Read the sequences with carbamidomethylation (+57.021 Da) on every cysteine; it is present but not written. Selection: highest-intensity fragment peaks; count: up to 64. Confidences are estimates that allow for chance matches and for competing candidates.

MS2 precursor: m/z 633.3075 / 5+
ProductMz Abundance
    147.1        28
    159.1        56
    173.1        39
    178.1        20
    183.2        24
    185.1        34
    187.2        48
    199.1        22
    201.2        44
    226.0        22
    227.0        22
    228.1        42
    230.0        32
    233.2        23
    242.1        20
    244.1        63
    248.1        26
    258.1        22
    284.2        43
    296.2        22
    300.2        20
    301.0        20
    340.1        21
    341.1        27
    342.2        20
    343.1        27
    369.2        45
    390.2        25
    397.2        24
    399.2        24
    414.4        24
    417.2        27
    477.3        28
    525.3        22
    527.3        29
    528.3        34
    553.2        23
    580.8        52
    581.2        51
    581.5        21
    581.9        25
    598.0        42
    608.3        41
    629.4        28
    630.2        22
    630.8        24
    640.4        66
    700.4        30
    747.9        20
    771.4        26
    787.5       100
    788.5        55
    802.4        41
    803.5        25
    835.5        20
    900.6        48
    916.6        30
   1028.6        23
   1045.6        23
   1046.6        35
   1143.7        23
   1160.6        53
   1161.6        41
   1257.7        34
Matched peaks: 147.1 (y(1) +K), 390.2 (y(4) +ATA), 477.3 (y(5) +S), 608.3 (y(6) +M), 802.4 (y(8) +GH), 916.6 (y(9) +N), 1045.6 (y(10) +E), 1160.6 (y(11) +D), 580.8 (y(11)^2+), 244.1 (b(2) +KD), 527.3 (b(5) +PEG), 640.4 (b(6) +L), 787.5 (b(7) +F), 900.6 (b(8) +L), 1028.6 (b(9) +Q), 1143.7 (b(10) +D), 1257.7 (b(11) +N), 629.4 (b(11)^2+), 771.4 (b(14)^2+ +IVA), 835.5 (b(15)^2+ +E), 201.2 (y(2)-NH3), 788.5 (b(7) 13C), 803.5 (y(8) 13C), 1161.6 (y(11) 13C)
Hits:
  KDPEGLFLQDNIVAEFSVDENGHMSATAK [secure]
Mods: none; Elemental formula: C137H212N36O48S; Calculated monoisotopic mass: 3161.4975 Da; Precursor error: +1.1 ppm; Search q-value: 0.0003

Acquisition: Proteins were subjected to digestion with trypsin. Peptides were fragmented with HCD. Fragment tolerance: 0.5 m/z.